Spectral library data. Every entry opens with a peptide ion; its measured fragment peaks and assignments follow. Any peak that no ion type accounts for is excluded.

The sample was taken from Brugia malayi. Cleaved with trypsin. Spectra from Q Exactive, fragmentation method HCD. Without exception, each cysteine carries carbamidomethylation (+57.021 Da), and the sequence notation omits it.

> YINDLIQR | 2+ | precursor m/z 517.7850
101.071, 4 [immonium Q]
112.087, 3 [immonium R-NH3]
136.075, 100 [immonium Y]
158.092, 4 [y1-NH3]
175.119, 19 [y1]
202.082, 3 [int(ND-CO)]
214.154, 5 [int(IQ-CO)]
230.076, 11 [int(ND)]
242.149, 4 [int(IQ)]
249.159, 52 [a2]
277.154, 7 [b2]
286.150, 7 [y2-NH3]
303.177, 5 [y2]
343.160, 14 [int(IND)]
416.260, 9 [y3]
529.344, 19 [y4]
644.370, 9 [y5]
741.386, 6 [y6-NH3]
758.413, 57 [y6]
871.497, 5 [y7]
Reliability: 0.99

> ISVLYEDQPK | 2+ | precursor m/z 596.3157
101.071, 11 [immonium Q]
129.102, 28 [y1-H2O]
130.086, 14 [y1-NH3]
136.075, 66 [immonium Y]
147.112, 24 [y1]
159.112, 29 [int(SV-CO)]
173.128, 43 [a2]
183.112, 31 [b2-H2O]
185.164, 25 [int(VL-CO)]
187.107, 30 [int(SV)]
201.123, 54 [b2]
213.159, 15 [int(VL)]
226.154, 16 [y2-H2O]
244.092, 10 [int(DQ)]
244.165, 64 [y2]
249.159, 25 [int(LY-CO)]
265.117, 22 [int(YE-CO)]
277.153, 13 [int(LY)]
282.180, 74 [b3-H2O]
293.112, 25 [int(YE)]
300.191, 30 [b3]
354.212, 13 [y3-H2O]
355.196, 31 [y3-NH3]
372.223, 7 [y3]
408.138, 13 [int(YED)]
487.249, 17 [y4]
536.197, 7 [int(YEDQ)]
616.291, 29 [y5]
779.354, 100 [y6]
892.438, 66 [y7]
991.506, 31 [y8]
1078.538, 29 [y9]
Reliability: 0.99

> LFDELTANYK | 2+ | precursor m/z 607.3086
120.080, 100 [immonium F]
129.102, 16 [y1-H2O]
130.086, 6 [y1-NH3]
136.075, 18 [immonium Y]
147.112, 6 [y1]
217.081, 7 [int(DE-CO)]
233.164, 63 [a2]
235.107, 4 [int(FD-CO)]
245.075, 21 [int(DE)]
261.158, 18 [b2]
263.102, 4 [int(FD)]
310.174, 7 [y2]
376.185, 14 [b3]
392.144, 5 [int(FDE)]
424.217, 4 [y3]
495.253, 12 [y4]
596.302, 23 [y5]
709.381, 15 [y6]
838.425, 5 [y7]
953.452, 48 [y8]
Reliability: 0.99

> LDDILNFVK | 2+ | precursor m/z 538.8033
120.081, 79 [immonium F]
129.102, 42 [y1-H2O]
130.086, 38 [y1-NH3]
147.112, 51 [y1]
199.180, 9 [int(IL-CO)]
201.123, 100 [a2]
211.107, 14 [b2-H2O]
227.175, 9 [int(IL)]
228.134, 48 [int(LN)]
229.118, 65 [b2]
231.060, 14 [int(DD)]
234.123, 27 [int(NF-CO)]
246.180, 24 [y2]
262.118, 17 [int(NF)]
344.144, 62 [b3]
375.202, 27 [int(LNF)]
393.249, 20 [y3]
429.231, 9 [a4]
457.224, 9 [b4]
507.291, 21 [y4]
620.375, 53 [y5]
733.458, 20 [y6]
848.485, 67 [y7]
963.512, 35 [y8]
Reliability: 0.99